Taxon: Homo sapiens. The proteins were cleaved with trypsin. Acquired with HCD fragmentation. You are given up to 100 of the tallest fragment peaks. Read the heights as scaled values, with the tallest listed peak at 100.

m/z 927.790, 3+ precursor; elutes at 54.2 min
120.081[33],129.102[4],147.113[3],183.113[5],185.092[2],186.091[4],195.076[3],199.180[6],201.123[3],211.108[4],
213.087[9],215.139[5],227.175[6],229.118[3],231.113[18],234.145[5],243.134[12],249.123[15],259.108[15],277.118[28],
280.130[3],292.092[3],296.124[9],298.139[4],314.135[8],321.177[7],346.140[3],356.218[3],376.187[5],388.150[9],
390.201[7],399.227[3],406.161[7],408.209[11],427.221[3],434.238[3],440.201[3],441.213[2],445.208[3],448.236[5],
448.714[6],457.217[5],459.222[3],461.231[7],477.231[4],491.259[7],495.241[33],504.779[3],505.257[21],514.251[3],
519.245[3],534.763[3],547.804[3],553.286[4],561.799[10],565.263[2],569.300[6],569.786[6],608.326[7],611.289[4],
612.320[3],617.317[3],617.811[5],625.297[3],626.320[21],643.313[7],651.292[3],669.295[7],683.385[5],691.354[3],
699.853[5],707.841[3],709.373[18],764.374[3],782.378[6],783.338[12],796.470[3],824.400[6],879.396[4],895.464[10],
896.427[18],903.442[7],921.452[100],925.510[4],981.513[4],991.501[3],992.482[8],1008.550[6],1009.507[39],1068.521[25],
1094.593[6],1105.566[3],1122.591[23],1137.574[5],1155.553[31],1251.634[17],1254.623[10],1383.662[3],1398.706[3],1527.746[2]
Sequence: NPDQRGDLLIEFEVSFPDTISSSSK
Certainty: 99%
Protein: DnaJ homolog subfamily B member 4 (DNAJB4, Q9UDY4); Protein positions: 303-327; Order not shown by the fragments: N1-R5, G6-D7
Fragment matches: 147.113: y1, 234.145: y2, 321.177: y3, 408.209: y4, 495.241: y5, 608.326: y6, 709.373: y7, 824.400: y8, 921.452: y9, 461.231: y9²⁺, 1068.521: y10, 534.763: y10²⁺, 1155.553: y11, 1254.623: y12, 1383.662: y13, 611.289: b5, 783.338: b7, 896.427: b8, 448.714: b8²⁺, 1009.507: b9, 505.257: b9²⁺, 1122.591: b10, 561.799: b10²⁺, 1251.634: b11, 626.320: b11²⁺, 1398.706: b12, 699.853: b12²⁺, 1527.746: b13, 764.374: b13²⁺, 129.102: y1-H2O, 390.201: y4-H2O, 477.231: y5-H2O, 903.442: y9-H2O, 195.076: b2-NH3, 879.396: b8-NH3, 440.201: b8-NH3²⁺, 991.501: b9-H2O, 992.482: b9-NH3, 1105.566: b10-NH3, 553.286: b10-NH3²⁺, 617.317: b11-H2O²⁺, 617.811: b11-NH3²⁺, 981.513: a9, 1094.593: a10, 183.113: int IS-H2O, 185.092: int PD-CO, 199.180: int LL-CO, 201.123: int IS, 213.087: int PD, 215.139: int TI, 227.175: int LL, 229.118: int DL, 243.134: int IE, 249.123: int EF-CO, 259.108: int EF-H2O, 277.118: int EF, 296.124: int PDT-H2O, 314.135: int PDT, 356.218: int LIE, 376.187: int FEV, 388.150: int EFE-H2O, 399.227: int GDLL, 406.161: int EFE, 427.221: int PDTI, 457.217: int DQRG, 514.251: int PDTIS, 519.245: int IEFE, 669.295: int PDQRGD, 120.081: Imm-F